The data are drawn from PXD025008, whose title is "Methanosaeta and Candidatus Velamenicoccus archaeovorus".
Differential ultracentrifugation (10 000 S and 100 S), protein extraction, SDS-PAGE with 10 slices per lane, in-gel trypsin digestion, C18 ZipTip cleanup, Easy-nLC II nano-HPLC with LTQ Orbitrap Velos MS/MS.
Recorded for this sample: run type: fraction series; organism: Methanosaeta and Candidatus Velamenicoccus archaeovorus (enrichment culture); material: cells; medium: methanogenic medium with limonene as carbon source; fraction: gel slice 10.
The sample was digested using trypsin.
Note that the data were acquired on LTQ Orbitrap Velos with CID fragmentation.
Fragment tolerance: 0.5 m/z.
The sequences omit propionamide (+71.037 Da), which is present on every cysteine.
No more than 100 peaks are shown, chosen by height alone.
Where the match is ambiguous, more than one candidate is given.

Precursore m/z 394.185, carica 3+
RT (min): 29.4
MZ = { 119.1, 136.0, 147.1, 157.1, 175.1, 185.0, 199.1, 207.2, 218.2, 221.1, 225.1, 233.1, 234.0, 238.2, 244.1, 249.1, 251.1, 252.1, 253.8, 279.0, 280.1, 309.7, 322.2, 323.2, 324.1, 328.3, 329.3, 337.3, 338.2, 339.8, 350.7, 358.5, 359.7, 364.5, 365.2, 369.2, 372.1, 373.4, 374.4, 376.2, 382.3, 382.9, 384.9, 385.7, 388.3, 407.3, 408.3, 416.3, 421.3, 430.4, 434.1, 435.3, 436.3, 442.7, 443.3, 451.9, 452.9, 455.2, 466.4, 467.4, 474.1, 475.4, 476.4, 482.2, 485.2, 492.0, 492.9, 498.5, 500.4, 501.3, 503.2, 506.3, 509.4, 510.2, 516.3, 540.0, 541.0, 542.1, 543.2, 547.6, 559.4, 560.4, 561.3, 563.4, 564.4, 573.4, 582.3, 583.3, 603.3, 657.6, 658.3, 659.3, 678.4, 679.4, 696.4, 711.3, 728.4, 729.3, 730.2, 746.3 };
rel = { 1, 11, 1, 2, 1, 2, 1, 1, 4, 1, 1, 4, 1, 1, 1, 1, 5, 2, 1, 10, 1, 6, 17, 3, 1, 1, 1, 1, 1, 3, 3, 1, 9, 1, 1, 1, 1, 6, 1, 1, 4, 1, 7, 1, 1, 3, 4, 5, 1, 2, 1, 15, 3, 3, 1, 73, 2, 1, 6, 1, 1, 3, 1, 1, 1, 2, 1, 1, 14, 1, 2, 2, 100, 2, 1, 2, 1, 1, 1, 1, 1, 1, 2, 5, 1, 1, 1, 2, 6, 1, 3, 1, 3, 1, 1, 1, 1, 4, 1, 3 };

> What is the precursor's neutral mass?
1179.533 Da, the result of (m/z minus 1.00728) times 3.

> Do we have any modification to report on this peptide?
Modifications to report: none.

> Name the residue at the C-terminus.
Arginine (R)

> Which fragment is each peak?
{"322.2": "y(2)", "435.3": "y(3)", "218.2": "y(3)(2+)", "563.4": "y(5)", "678.4": "y(6)", "408.3": "y(7)(2+)", "451.9": "y(8)(2+)", "509.4": "y(9)(2+)", "279.0": "b(2)", "309.7": "b(5)(2+)", "746.3": "b(7)", "500.4": "y(9)-H2O(2+)", "251.1": "a(2)", "136.0": "imm(Y)", "436.3": "y(3) iso1", "564.4": "y(5) iso1", "679.4": "y(6) iso1"}

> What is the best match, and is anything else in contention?
YDSHDGALFR
Reliability: 99%
Alternative assignments: none